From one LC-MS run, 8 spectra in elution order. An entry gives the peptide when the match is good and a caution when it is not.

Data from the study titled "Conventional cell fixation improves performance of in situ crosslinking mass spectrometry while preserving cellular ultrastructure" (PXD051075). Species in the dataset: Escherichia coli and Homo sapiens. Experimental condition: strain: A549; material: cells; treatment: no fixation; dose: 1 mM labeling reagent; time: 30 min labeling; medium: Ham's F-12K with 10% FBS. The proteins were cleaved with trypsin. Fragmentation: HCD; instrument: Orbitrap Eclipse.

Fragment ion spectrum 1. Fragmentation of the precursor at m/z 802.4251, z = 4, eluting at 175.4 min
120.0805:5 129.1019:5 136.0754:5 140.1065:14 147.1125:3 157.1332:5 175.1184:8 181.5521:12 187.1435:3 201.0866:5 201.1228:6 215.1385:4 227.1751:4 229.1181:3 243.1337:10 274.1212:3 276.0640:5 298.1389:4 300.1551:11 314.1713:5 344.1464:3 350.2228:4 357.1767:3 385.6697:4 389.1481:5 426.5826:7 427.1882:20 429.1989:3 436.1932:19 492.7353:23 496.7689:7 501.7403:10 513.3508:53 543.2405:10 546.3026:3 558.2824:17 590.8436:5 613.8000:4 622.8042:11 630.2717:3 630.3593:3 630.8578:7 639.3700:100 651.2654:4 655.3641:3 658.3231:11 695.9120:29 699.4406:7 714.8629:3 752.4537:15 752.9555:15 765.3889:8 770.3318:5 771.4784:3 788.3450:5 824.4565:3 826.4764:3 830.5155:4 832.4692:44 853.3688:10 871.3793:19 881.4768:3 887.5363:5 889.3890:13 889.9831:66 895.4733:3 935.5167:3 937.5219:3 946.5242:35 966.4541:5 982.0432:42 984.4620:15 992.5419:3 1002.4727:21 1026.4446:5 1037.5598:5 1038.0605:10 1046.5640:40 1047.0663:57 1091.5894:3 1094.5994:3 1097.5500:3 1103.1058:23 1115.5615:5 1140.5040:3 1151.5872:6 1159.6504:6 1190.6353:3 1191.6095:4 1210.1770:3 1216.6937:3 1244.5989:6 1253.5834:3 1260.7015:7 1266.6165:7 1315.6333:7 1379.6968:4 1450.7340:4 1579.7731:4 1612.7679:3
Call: KD(cam)GNASGTTLLEALDC(cam)ILPPTRPTDKPLR
Reliability: 40%
Alternative assignments: K(cam)DGNASGTTLLEALDC(cam)ILPPTRPTDKPLR [25%]
Peak labels (top candidate): y1 at 175.1184 | int(TL-CO) at 187.1435 | int(EA) at 201.0866 | int(LD-CO) at 201.1228 | int(TL) at 215.1385 | int(LL) at 227.1751 | int(LD) at 229.1181 | int(LE) at 243.1337 | int(C(cam)I) at 274.1212 | int(DC(cam)) at 276.0640 | int(ALD) at 300.1551 | int(LEA) at 314.1713 | b8-H2O²⁺ at 385.6697 | int(LDC(cam)) at 389.1481 | y11³⁺ at 426.5826 | int(EALD) at 429.1989 | b9-H2O²⁺ at 436.1932 | b10-H2O²⁺ at 492.7353 | b10²⁺ at 501.7403 | y4 at 513.3508 | b11²⁺ at 558.2824 | y10²⁺ at 590.8436 | b12-H2O²⁺ at 613.8000 | b12²⁺ at 622.8042 | y11-H2O²⁺ at 630.3593 | y11-NH3²⁺ at 630.8578 | y11²⁺ at 639.3700 | b13²⁺ at 658.3231 | y12²⁺ at 695.9120 | b14²⁺ at 714.8629 | y13²⁺ at 752.4537 | y13²⁺ isotope at 752.9555 | b8-H2O at 770.3318 | b8 at 788.3450 | y7 at 826.4764 | y14²⁺ at 832.4692 | b9-H2O at 871.3793 | y15-NH3²⁺ at 881.4768 | b9 at 889.3890 | y15²⁺ at 889.9831 | y16-H2O²⁺ at 937.5219 | y16²⁺ at 946.5242 | y17²⁺ at 982.0432 | b10-H2O at 984.4620 | b10 at 1002.4727 | y18-H2O²⁺ at 1037.5598 | y18-NH3²⁺ at 1038.0605 | y18²⁺ at 1046.5640 | y18²⁺ isotope at 1047.0663 | y19-NH3²⁺ at 1094.5994 | b11-H2O at 1097.5500 | y19²⁺ at 1103.1058 | b11 at 1115.5615 | y20²⁺ at 1159.6504 | y21²⁺ at 1210.1770 | b12 at 1244.5989 | y22²⁺ at 1260.7015 | b13 at 1315.6333

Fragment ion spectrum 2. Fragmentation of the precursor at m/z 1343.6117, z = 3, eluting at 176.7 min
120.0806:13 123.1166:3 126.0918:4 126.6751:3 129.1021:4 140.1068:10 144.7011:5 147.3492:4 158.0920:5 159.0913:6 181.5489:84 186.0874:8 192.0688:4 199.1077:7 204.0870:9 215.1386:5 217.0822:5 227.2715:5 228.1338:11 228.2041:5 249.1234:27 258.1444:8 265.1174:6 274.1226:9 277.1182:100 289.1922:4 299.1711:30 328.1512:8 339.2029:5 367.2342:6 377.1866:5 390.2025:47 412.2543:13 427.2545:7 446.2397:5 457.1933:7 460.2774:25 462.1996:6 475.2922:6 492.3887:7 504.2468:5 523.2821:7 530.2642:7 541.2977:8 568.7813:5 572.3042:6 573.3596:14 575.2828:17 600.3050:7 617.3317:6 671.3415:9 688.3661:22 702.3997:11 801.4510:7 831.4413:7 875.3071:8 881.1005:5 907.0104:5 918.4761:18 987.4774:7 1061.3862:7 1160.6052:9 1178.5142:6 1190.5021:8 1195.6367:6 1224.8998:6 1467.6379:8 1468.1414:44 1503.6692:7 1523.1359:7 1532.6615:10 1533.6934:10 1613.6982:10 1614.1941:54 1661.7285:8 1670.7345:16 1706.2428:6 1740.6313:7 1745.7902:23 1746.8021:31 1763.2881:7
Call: FEIINAIYEPTEEEC(cam)EWKPDEEDEISEELK(prop)EK selected as M+2
Reliability: 40%
Peak labels: Imm-F at 120.0806 | y1-H2O at 129.1021 | int(NA-CO) at 158.0920 | Imm-W at 159.0913 | int(NA) at 186.0874 | int(PT) at 199.1077 | int(SE) at 217.0822 | int(IN) at 228.1338 | a2 at 249.1234 | y2-H2O at 258.1444 | b2 at 277.1182 | int(INA) at 299.1711 | int(EPT) at 328.1512 | b3 at 390.2025 | int(IINA) at 412.2543 | int(ELK(prop)) at 427.2545 | int(EPTE) at 457.1933 | y3 at 460.2774 | y4 at 573.3596 | b5-NH3 at 600.3050 | b5 at 617.3317 | b6-NH3 at 671.3415 | b6 at 688.3661 | y5 at 702.3997 | b7 at 801.4510 | y6 at 831.4413 | y7 at 918.4761 | y9 at 1160.6052 | y23²⁺ at 1467.6379 | y23²⁺ isotope at 1468.1414 | y25²⁺ at 1613.6982 | y25²⁺ isotope at 1614.1941 | y14 at 1745.7902 | y14 isotope at 1746.8021

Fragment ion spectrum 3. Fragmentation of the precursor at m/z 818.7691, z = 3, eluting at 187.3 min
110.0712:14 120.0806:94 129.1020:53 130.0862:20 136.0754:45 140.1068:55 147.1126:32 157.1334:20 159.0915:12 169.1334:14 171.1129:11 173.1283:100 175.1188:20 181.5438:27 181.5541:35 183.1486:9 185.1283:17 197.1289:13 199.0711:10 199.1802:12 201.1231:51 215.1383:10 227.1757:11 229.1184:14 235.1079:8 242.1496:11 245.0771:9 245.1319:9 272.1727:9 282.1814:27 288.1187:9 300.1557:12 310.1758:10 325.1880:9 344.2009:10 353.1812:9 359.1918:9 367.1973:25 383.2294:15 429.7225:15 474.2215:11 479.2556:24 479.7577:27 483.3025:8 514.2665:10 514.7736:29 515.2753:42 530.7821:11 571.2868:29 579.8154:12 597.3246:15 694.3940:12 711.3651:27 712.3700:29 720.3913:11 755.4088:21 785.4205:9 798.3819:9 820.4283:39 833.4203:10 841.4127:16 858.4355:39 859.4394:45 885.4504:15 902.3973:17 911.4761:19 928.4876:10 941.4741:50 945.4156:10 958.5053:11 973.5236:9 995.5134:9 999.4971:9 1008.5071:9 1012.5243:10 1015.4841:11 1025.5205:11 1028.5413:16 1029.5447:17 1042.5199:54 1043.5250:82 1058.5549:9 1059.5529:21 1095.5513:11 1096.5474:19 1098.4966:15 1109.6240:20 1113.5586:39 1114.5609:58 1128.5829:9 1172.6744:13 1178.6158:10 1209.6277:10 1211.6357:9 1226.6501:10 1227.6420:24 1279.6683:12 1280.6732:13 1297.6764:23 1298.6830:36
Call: TVPK(prop)TVDNFVALATGEK(prop)GFGYK
Reliability: 90%
Modified residues: propionylation on K4 and propionylation on K17
Peak labels: Imm-F at 120.0806 | y1-H2O at 129.1020 | y1-NH3 at 130.0862 | Imm-Y at 136.0754 | y1 at 147.1126 | a2 at 173.1283 | b2 at 201.1231 | int(TGE) at 288.1187 | y2 at 310.1758 | y3 at 367.1973 | int(PK(prop)T) at 383.2294 | y4 at 514.2665 | y5 at 571.2868 | int(PK(prop)TVD) at 597.3246 | int(PK(prop)TVDN) at 711.3651 | y6 at 755.4088 | y15-H2O²⁺ at 820.4283 | b8 at 911.4761 | y8 at 941.4741 | y9 at 1042.5199 | b9 at 1058.5549 | y10-H2O at 1095.5513 | y10 at 1113.5586 | b11-NH3 at 1211.6357 | y11 at 1226.6501 | precursor²⁺ at 1227.6420 | y12-H2O at 1279.6683 | y12-H2O isotope at 1280.6732 | y12 at 1297.6764 | y12 isotope at 1298.6830

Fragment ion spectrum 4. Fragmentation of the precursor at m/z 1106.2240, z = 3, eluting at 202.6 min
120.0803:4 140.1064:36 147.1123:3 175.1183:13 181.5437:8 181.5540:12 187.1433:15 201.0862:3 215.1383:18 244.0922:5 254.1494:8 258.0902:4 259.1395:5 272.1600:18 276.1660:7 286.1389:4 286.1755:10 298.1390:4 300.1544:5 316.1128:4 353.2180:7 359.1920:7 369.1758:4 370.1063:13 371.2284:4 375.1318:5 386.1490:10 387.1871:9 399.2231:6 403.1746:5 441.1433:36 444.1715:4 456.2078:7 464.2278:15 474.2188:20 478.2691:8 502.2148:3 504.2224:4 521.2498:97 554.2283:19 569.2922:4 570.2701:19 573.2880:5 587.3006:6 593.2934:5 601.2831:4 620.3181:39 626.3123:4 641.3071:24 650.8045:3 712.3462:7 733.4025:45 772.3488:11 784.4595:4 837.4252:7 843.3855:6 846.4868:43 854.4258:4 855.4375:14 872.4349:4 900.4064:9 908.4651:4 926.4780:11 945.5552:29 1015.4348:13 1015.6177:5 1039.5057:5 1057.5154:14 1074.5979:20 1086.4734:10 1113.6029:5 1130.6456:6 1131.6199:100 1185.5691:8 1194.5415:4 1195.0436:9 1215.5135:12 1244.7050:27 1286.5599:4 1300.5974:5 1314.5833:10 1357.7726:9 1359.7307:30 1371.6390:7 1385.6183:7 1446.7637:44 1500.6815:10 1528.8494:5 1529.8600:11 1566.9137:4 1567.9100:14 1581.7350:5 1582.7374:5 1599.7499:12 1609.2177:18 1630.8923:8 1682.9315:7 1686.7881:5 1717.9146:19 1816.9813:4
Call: TIAPC(cam)QK(prop)AMQDAEVSK(prop)SDIGEVILVGGMTR
Reliability: 85%
Modified residues: carbamidomethylation on C5, propionylation on K7 and propionylation on K16
Peak labels: y1 at 175.1183 | a2 at 187.1433 | int(AE) at 201.0862 | b2 at 215.1383 | int(QD) at 244.0922 | int(SK(prop)-H2O) at 254.1494 | int(PC(cam)) at 258.0902 | y2-NH3 at 259.1395 | int(SK(prop)) at 272.1600 | y2 at 276.1660 | int(DIG) at 286.1389 | b3 at 286.1755 | int(AEV) at 300.1544 | int(DAE) at 316.1128 | int(VSK(prop)-H2O) at 353.2180 | int(SK(prop)S) at 359.1920 | int(K(prop)SD-H2O) at 369.1758 | int(VSK(prop)) at 371.2284 | int(MQD) at 375.1318 | int(PC(cam)Q) at 386.1490 | int(K(prop)SD) at 387.1871 | int(IGEV) at 399.2231 | int(QDAE) at 444.1715 | y4 at 464.2278 | int(SK(prop)SD) at 474.2188 | y5-NH3 at 504.2224 | y5 at 521.2498 | int(PC(cam)QK(prop)) at 570.2701 | b10²⁺ at 593.2934 | y6 at 620.3181 | int(PC(cam)QK(prop)A) at 641.3071 | b11²⁺ at 650.8045 | y7 at 733.4025 | int(PC(cam)QK(prop)AM) at 772.3488 | b7-H2O at 837.4252 | y8 at 846.4868 | b7 at 855.4375 | b8-H2O at 908.4651 | b8 at 926.4780 | y9 at 945.5552 | b9-H2O at 1039.5057 | b9 at 1057.5154 | y10 at 1074.5979 | y11-H2O at 1113.6029 | y11 at 1131.6199 | b10 at 1185.5691 | y12 at 1244.7050 | b11 at 1300.5974 | y13 at 1359.7307 | b12 at 1371.6390 | y14 at 1446.7637 | b13 at 1500.6815 | b14-H2O at 1581.7350 | b14-NH3 at 1582.7374 | b14 at 1599.7499 | y15 at 1630.8923 | b15 at 1686.7881 | y16 at 1717.9146 | y17 at 1816.9813

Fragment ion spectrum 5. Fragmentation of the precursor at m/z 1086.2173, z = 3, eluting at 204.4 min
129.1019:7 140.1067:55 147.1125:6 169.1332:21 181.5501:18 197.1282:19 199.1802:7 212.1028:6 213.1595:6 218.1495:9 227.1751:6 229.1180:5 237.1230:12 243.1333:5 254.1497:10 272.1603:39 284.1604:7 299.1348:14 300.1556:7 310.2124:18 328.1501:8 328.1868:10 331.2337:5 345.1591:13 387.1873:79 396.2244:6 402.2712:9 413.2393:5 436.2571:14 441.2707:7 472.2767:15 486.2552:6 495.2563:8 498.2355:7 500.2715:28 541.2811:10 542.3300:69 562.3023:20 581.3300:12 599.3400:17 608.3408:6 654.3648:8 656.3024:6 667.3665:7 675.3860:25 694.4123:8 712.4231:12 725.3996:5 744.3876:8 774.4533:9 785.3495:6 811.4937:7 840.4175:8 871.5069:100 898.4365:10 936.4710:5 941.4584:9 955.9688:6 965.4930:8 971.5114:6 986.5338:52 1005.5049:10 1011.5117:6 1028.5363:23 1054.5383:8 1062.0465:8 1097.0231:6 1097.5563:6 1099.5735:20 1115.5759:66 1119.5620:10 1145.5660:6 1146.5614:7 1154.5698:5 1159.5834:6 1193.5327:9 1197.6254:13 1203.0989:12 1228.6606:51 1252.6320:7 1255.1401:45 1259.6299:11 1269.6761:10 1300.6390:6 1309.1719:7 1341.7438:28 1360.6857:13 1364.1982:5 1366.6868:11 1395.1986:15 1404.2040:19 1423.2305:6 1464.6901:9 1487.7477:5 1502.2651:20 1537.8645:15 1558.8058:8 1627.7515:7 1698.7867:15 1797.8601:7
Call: AASDELSK(prop)TISPMVMDAK(prop)AVAGNISDPGLQK
Reliability: 40%
Peak labels: y1-H2O at 129.1019 | y1 at 147.1125 | b3-H2O at 212.1028 | y9²⁺ at 486.2552 | y11-H2O²⁺ at 541.2811 | y5 at 542.3300 | y7 at 744.3876 | b9-H2O at 941.4584 | y9 at 971.5114 | y10-NH3 at 1011.5117 | y10 at 1028.5363 | b10-H2O at 1054.5383 | y11 at 1099.5735 | b11 at 1159.5834 | y13 at 1269.6761 | b25²⁺ at 1300.6390

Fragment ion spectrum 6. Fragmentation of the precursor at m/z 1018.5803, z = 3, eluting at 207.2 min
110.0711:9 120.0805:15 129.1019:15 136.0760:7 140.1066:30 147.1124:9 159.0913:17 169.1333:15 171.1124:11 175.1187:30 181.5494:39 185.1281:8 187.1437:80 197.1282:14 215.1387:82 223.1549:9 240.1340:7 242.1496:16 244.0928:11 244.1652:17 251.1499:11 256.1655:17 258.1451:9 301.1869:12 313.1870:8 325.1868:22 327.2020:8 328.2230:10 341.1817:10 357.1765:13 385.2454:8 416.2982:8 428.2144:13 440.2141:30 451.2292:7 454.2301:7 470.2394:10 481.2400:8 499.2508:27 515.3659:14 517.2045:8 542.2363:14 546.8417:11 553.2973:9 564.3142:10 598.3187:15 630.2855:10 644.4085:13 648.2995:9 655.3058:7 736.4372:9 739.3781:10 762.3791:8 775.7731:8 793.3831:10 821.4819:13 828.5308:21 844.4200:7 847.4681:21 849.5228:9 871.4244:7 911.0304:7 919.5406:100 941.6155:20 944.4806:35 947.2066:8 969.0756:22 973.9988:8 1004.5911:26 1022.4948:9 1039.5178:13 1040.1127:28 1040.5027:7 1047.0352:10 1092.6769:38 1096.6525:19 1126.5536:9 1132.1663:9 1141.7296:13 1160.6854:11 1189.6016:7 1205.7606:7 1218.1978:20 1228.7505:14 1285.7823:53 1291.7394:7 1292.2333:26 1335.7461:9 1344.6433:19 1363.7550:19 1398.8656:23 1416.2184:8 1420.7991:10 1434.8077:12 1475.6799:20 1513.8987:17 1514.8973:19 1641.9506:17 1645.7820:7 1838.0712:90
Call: TIIGSFN(deam)GALAAVPVQDLGSTVIK(prop)EVLKR
Reliability: 90%
Modified residues: deamidation on N7 and propionylation on K24
Peak labels: Imm-F at 120.0805 | int(IG) at 171.1124 | y1 at 175.1187 | int(AL) at 185.1281 | a2 at 187.1437 | b2-H2O at 197.1282 | b2 at 215.1387 | int(IGS-H2O) at 240.1340 | int(GAL) at 242.1496 | int(QD) at 244.0928 | int(ALA) at 256.1655 | int(IGS) at 258.1451 | int(GALA) at 313.1870 | int(PVQ) at 325.1868 | int(ALAA) at 327.2020 | b3 at 328.2230 | int(QDL) at 357.1765 | b4 at 385.2454 | y3 at 416.2982 | int(PVQD) at 440.2141 | y4 at 515.3659 | int(PVQDL) at 553.2973 | y5 at 644.4085 | y14²⁺ at 821.4819 | y6 at 828.5308 | b9-H2O at 844.4200 | y16-NH3²⁺ at 911.0304 | y16²⁺ at 919.5406 | y7 at 941.6155 | y27³⁺ at 947.2066 | y17²⁺ at 969.0756 | y18²⁺ at 1004.5911 | y19²⁺ at 1040.1127 | y20²⁺ at 1096.6525 | y21²⁺ at 1132.1663 | y9 at 1141.7296 | y22²⁺ at 1160.6854 | y23²⁺ at 1218.1978 | y10 at 1228.7505 | y11 at 1285.7823 | y24²⁺ at 1291.7394 | y26²⁺ at 1363.7550 | y12 at 1398.8656 | y13 at 1513.8987 | y13 isotope at 1514.8973 | y14 at 1641.9506 | y16 at 1838.0712

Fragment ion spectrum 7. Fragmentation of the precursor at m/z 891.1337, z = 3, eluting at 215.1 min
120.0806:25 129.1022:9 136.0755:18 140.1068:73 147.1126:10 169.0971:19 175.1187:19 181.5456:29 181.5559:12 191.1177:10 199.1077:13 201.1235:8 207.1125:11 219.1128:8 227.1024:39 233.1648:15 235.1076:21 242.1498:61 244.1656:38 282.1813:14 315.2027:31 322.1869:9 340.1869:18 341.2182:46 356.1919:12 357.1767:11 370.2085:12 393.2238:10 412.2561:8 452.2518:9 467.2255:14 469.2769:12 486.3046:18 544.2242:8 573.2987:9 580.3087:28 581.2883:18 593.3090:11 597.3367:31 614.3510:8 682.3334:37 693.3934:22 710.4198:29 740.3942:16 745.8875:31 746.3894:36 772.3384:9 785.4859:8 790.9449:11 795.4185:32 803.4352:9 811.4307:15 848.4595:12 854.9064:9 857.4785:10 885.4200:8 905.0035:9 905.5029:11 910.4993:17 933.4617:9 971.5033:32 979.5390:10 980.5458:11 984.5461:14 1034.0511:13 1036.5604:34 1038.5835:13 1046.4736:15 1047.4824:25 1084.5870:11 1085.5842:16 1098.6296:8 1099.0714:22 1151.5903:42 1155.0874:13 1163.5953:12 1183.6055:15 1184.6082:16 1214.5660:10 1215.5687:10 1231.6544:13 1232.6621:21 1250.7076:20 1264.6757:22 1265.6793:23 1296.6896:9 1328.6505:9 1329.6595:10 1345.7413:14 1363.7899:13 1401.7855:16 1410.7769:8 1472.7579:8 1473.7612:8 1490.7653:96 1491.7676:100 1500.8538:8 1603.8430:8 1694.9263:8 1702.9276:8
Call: AFEEAEK(prop)NAPAIIFIDELDAIAPK
Reliability: 35%
Peak labels: Imm-F at 120.0806 | y1-H2O at 129.1022 | y1 at 147.1126 | a2 at 191.1177 | b2 at 219.1128 | y2 at 244.1656 | y3 at 315.2027 | y6 at 614.3510 | y9 at 971.5033 | b9 at 1046.4736 | y10 at 1084.5870 | b11 at 1214.5660 | b11 isotope at 1215.5687 | y11 at 1231.6544

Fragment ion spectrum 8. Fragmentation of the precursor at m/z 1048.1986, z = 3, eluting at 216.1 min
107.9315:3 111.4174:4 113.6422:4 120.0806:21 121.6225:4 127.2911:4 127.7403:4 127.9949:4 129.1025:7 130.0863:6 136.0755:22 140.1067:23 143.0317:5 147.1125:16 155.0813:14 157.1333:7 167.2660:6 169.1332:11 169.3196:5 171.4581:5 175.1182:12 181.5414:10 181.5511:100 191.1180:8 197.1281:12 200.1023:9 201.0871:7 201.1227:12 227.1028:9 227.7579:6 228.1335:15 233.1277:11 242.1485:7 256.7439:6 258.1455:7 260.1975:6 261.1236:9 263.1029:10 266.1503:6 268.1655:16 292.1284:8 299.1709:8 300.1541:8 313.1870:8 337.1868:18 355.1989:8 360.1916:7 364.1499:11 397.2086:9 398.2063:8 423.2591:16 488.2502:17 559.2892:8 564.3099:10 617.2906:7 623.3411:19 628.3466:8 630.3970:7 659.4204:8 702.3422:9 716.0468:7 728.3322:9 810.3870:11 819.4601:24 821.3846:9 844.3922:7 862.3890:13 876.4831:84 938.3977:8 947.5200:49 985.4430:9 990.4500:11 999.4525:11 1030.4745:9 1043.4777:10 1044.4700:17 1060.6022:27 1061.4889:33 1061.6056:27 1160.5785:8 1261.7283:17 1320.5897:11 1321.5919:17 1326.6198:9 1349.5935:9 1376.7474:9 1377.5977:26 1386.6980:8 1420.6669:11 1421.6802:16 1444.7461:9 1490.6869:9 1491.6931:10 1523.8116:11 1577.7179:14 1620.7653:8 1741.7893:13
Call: GYADSPSK(prop)GAAPYVQAFDSLLAGPVAEYLK selected as M+1
Reliability: 90%
Modified residues: propionylation on K8
Peak labels: Imm-F at 120.0806 | y1-H2O at 129.1025 | y1-NH3 at 130.0863 | Imm-Y at 136.0755 | y1 at 147.1125 | int(GAA) at 200.1023 | int(LAG) at 242.1485 | y2 at 260.1975 | int(PVA) at 268.1655 | b3 at 292.1284 | int(VQA) at 299.1709 | int(VAE) at 300.1541 | int(K(prop)GA) at 313.1870 | int(PYV) at 360.1916 | int(AEY) at 364.1499 | int(PVAE) at 397.2086 | y3 at 423.2591 | int(PYVQ) at 488.2502 | int(PYVQA) at 559.2892 | y5 at 623.3411 | b16²⁺ at 810.3870 | y7 at 819.4601 | b8 at 862.3890 | y8 at 876.4831 | y9 at 947.5200 | b10 at 990.4500 | b11-H2O at 1043.4777 | b11-NH3 at 1044.4700 | y10 at 1060.6022 | b11 at 1061.4889 | y10 isotope at 1061.6056 | b13 at 1321.5919 | b14 at 1420.6669 | b14 isotope at 1421.6802